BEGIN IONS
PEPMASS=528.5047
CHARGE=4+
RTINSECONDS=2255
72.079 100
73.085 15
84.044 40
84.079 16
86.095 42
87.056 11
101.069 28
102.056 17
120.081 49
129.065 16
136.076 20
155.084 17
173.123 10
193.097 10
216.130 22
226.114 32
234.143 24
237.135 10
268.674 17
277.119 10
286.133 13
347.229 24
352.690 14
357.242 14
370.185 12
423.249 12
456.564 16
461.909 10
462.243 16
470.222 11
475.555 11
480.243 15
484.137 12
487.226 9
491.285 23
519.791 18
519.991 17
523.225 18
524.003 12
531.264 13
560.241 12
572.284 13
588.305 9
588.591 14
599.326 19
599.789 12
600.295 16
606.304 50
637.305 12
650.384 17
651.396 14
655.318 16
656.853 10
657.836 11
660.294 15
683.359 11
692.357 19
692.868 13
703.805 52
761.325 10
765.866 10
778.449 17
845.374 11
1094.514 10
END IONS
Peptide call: VVHGDEFEYKDSVDGSISK
Reliability: 0.90
Mods: none
Elemental formula: C92H139N23O34
Calculated monoisotopic mass: 2109.9855 Da
Error: +2.0 ppm
Cleavages seen: 8 of 18
Neutral mass: 2109.990 Da
Stretches of unproven order: V1-E6, F7-E8, Y9-D11, G15-S16, S18-K19
Peak labels: 72.079 (imm(V)); 84.044 (imm(E-H2O)); 84.079 (imm(K-NH3)); 86.095 (imm(L/I)); 102.056 (imm(E)); 120.081 (imm(F)); 136.076 (imm(Y)); 216.130 (y2-H2O); 234.143 (y2); 237.135 (y5-H2O^2); 347.229 (y3); 491.285 (y5); 524.003 (p-H2O^4); 588.305 (y6-H2O); 599.789 (y11^2); 600.295 (y11^2 13C); 606.304 (y6); 637.305 (b6); 655.318 (y12-H2O^2); 660.294 (b11^2); 703.805 (b12^2)

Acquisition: Organism of origin: Morus alba. Recorded for this sample: material: suspension culture cells; extract: total protein, phenol extraction, tryptic digest; treatment: control (unelicited); time: 24 h. Peptides were produced with trypsin as the protease. Instrument: 6550 iFunnel Q-TOF LC/MS; fragmentation: CID.